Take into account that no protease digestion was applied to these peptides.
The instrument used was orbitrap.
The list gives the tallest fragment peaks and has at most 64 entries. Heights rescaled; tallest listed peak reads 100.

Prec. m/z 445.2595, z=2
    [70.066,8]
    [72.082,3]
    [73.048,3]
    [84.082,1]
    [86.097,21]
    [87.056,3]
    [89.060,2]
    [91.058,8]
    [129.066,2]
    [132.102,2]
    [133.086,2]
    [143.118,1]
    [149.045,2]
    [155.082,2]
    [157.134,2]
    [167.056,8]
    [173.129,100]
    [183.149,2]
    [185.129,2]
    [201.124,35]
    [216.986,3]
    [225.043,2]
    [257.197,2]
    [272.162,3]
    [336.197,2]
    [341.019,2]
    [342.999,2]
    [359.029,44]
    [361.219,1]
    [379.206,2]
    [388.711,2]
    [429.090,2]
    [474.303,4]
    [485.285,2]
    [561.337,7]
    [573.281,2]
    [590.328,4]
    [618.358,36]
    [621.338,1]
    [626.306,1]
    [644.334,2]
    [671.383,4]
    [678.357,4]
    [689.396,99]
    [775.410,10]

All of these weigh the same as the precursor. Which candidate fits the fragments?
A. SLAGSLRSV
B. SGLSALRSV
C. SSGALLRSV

A - SLAGSLRSV. Matched b and y ions by option: 7 for A, 2 for B and 2 for C.

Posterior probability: 0.99
Ions assigned: y3 at 361.22, y4 at 474.30, y5 at 561.34, y6 at 618.36, y7 at 689.40, b2 at 201.12, b3 at 272.16, y7-H2O at 671.38, y7-H2O(2+) at 336.20, a2 at 173.13, int. AG at 129.07, int. LA-CO at 157.13, int. LA at 185.13, immonium V at 72.08, immonium L/I at 86.10